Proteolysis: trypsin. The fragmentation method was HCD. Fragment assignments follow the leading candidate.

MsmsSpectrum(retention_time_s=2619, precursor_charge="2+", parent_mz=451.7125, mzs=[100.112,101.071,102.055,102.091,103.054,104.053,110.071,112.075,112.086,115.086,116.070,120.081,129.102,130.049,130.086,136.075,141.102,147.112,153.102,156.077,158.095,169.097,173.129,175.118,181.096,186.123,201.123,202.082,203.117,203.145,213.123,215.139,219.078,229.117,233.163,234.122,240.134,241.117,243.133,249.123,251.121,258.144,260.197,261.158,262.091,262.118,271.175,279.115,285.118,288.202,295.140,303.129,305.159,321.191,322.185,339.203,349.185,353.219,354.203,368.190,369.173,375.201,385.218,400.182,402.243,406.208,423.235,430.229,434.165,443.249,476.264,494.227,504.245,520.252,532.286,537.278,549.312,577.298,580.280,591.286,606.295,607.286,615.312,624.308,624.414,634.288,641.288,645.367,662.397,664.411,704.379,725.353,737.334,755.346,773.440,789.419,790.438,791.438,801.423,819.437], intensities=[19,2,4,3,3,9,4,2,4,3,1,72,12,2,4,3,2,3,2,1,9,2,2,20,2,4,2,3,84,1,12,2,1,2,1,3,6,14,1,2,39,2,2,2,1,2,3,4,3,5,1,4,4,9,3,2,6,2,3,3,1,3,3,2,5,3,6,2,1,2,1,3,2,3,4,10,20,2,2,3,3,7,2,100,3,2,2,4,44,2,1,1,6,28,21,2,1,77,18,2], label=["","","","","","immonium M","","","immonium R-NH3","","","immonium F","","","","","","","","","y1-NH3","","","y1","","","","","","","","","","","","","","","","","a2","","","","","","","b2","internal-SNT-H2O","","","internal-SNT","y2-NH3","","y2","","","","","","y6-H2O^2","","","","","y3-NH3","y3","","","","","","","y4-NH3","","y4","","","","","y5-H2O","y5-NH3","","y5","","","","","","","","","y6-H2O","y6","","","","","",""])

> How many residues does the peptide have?
It has 7 residues.

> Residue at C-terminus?
Arginine [R].

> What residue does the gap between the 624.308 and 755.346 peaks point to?
gap=131.038; residue=methionine (M); residue mass=131.040

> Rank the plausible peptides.
1. FMSNTFR: very strong, 99%

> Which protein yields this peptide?
DUF6472 domain-containing protein (GXM18_09455, A0ABX6J6I0), residues 38 to 44.

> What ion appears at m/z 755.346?
You are looking at y6 at m/z 755.346, which corresponds to the last 6 residues (MSNTFR), charge 1+.

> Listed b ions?
b2.

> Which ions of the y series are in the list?
y1, y2, y3, y4, y5 and y6.